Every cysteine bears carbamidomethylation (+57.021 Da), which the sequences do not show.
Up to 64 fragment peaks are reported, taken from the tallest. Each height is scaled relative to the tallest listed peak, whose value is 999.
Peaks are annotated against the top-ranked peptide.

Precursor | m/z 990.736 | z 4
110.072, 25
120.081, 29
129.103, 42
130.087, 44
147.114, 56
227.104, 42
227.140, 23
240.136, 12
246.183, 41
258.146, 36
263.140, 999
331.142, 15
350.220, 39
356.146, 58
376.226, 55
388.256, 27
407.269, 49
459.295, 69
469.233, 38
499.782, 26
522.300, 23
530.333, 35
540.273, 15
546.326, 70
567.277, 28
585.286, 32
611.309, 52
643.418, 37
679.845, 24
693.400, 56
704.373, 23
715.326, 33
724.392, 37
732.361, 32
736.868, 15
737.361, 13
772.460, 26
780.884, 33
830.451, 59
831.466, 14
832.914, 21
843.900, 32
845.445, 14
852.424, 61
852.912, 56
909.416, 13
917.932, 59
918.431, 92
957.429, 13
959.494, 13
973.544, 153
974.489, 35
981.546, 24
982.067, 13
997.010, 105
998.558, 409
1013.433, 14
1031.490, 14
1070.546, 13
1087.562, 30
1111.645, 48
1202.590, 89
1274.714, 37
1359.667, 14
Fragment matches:
147.114  y1 +K
246.183  y2 +V
459.295  y4 +NV
546.326  y5 +S
693.400  y6 +F
830.451  y7 +H
959.494  y8 +E
1087.562  y9 +Q
1202.590  y10 +D
679.845  y12^2+ +GV
736.868  y13^2+ +N
917.932  y17^2+
1031.490  y19^2+ +NI
129.103  y1-H2O
130.087  y1-NH3
1070.546  y9-NH3
843.900  y16-NH3^2+
909.416  y17-NH3^2+
110.072  Imm-H
120.081  Imm-F
918.431  y17^2+ M+1
Match: LAAILGMHNLITNTKFCNIMGSSNGVDQEHFSNVVK
Posterior probability: 90%
Molecular formula: C171H275N49O53S3 | Monoisotopic mass: 3958.9492 Da | Backbone bonds with an ion: 13 of 35 | Species: Homo sapiens | Neutral mass: 3958.915 Da | Order taken from the database: L1-C17, N18-I19, M20-S23, G25-V26, N33-V34

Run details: The sample derives from Homo sapiens. Note that fragmentation was by HCD.